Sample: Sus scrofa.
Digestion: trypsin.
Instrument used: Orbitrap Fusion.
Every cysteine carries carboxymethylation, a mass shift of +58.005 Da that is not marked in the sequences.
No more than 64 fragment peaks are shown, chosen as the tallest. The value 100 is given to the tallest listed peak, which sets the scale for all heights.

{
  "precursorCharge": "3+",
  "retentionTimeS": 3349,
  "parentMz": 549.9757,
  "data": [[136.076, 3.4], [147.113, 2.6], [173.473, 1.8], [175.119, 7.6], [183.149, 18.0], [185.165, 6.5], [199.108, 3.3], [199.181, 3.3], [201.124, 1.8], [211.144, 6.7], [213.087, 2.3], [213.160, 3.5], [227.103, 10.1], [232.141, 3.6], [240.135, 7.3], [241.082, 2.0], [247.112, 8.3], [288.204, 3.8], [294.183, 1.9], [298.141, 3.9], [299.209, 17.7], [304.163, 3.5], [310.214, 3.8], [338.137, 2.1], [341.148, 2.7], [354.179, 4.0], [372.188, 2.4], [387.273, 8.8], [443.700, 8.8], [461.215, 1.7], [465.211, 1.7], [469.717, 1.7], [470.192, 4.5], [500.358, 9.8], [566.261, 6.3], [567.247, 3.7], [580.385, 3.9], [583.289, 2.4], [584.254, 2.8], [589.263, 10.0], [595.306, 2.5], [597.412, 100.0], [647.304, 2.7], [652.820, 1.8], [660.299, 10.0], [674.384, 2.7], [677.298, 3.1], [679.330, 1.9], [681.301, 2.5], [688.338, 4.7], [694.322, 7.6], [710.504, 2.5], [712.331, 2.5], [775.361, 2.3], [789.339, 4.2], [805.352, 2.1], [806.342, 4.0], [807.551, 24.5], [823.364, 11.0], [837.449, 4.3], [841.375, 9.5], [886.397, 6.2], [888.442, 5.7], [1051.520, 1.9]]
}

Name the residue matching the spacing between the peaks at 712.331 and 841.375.
The spacing comes out at 129.044. That corresponds to glutamate (E), residue mass 129.043.

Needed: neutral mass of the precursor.
Taking the proton mass 1.00728 off the m/z and then multiplying by 3 gives 1646.905 Da.

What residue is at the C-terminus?
The residue is arginine (R).

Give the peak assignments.
- 175.119: y1 +R
- 288.204: y2 +L
- 387.273: y3 +V
- 500.358: y4 +L
- 597.412: y5 +P
- 299.209: y5++
- 710.504: y6 +I
- 807.551: y7 +P
- 372.188: b3 +EKN
- 712.331: b6 +PDQ
- 841.375: b7 +E
- 469.717: b8++ +P
- 1051.520: b9 +I
- 580.385: y5-NH3
- 240.135: b2-H2O
- 354.179: b3-H2O
- 566.261: b5-H2O
- 567.247: b5-NH3
- 694.322: b6-H2O
- 823.364: b7-H2O
- 183.149: int PI-CO
- 185.165: int LV-CO
- 199.108: int EP-CO
- 211.144: int PI
- 213.087: int PD
- 213.160: int LV
- 227.103: int EP
- 310.214: int PLV
- 341.148: int PDQ
- 470.192: int PDQE

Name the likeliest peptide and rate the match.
{"EKNPDQEPIPLVLR": "99%"}

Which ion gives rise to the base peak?
m/z 597.412 is assigned as y5, that is, the last 5 residues (PLVLR), charge 1+.